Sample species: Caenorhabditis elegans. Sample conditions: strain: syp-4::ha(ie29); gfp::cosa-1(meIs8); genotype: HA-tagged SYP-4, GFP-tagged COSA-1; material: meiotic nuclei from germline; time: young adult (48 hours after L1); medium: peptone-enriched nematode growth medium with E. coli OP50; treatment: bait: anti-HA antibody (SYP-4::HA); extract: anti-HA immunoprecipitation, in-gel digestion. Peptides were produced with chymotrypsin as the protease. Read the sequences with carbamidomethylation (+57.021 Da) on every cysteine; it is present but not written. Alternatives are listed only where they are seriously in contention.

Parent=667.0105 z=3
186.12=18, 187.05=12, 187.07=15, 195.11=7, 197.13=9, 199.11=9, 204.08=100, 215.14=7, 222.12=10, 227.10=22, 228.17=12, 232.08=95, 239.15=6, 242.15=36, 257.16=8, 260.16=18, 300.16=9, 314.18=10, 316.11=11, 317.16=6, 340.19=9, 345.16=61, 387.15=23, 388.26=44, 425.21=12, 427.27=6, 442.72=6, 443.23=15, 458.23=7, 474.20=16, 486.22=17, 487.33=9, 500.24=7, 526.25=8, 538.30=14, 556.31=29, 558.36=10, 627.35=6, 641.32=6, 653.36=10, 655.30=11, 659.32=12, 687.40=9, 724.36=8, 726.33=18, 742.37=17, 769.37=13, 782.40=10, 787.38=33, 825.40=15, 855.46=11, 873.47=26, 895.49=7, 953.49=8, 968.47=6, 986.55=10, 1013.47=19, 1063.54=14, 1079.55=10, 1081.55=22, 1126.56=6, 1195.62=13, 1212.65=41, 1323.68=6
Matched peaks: 260.16 is y2 +QL | 388.26 is y3 +K | 487.33 is y4 +V | 558.36 is y5 +A | 687.40 is y6 +E | 873.47 is y8 +GE | 986.55 is y9 +I | 1212.65 is y11 +PE | 232.08 is b2 +CA | 345.16 is b3 +L | 474.20 is b4 +E | 659.32 is b6 +GK | 787.38 is b7 +Q | 442.72 is b8^2+ +P | 1013.47 is b9 +E | 1126.56 is b10 +I | 242.15 is y2-H2O | 855.46 is y8-H2O | 1195.62 is y11-NH3 | 1323.68 is y12-NH3 | 769.37 is b7-H2O | 204.08 is a2 | 317.16 is a3 | 186.12 is int GK | 187.07 is int EG | 199.11 is int PE-CO | 227.10 is int PE | 228.17 is int VK | 257.16 is int KQ | 300.16 is int LEG | 314.18 is int GKQ | 316.11 is int GEE | 340.19 is int PEI | 387.15 is int GEEA | 427.27 is int AVKQ | 443.23 is int EGKQ | 526.25 is int PEIGE | 655.30 is int PEIGEE
Peptide: CALEGKQPEIGEEAVKQL
Estimated probability: 0.99
Elemental formula: C85H143N23O30S
Cleavages seen: 13 of 17
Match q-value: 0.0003
Order not shown by the fragments: C1-A2, G5-K6, G11-E12, Q17-L18